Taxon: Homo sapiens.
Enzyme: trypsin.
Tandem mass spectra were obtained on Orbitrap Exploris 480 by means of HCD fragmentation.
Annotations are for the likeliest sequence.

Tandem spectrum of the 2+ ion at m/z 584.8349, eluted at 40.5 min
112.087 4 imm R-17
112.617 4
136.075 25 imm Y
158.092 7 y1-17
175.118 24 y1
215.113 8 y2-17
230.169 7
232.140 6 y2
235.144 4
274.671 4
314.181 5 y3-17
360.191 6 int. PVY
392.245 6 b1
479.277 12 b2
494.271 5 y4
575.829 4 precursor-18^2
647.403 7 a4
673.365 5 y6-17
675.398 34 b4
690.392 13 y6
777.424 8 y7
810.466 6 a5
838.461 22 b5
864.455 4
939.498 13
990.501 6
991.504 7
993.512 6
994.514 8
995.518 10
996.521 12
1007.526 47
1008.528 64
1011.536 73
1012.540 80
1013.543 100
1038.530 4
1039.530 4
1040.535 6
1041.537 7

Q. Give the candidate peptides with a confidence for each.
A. (+304.21)-SSPVYVGR
Posterior probability: 0.99

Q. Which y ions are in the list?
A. y1, y2, y4, y6 and y7.

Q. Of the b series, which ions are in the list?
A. b1, b2, b4 and b5.

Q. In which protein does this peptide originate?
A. Protein-glutamine gamma-glutamyltransferase 2 (TGM2, P21980), residues 215 to 222.